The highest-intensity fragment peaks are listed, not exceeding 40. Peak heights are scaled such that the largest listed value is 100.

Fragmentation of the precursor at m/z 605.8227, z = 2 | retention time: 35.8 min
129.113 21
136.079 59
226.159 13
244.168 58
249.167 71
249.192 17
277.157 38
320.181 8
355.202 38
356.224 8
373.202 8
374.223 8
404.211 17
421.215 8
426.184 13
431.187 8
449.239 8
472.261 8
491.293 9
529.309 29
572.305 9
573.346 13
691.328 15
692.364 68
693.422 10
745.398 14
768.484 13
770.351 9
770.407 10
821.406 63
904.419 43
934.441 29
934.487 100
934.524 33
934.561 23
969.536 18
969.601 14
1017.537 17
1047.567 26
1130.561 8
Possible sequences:
#1 YLLEYGVEPK | secure, 99%
Modified residues: none
Molecular formula: C58H87N11O17
Monoisotopic mass: 1209.6281 Da
Explained intensity: 60%
Bonds covered: 8 of 9
Assignments:
m/z 244.168: y2
m/z 373.202: y3
m/z 472.261: y4
m/z 529.309: y5
m/z 692.364: y6
m/z 821.406: y7
m/z 934.487: y8
m/z 1047.567: y9
m/z 277.157: b2
m/z 226.159: y2-H2O
m/z 355.202: y3-H2O
m/z 136.079: a1
m/z 249.167: a2
m/z 356.224: LLE internal

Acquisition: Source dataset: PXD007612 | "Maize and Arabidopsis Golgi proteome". The study covers Arabidopsis thaliana and Zea mays. Digestion enzyme: trypsin. The mass spectrometer used for acquisition was TripleTOF 5600.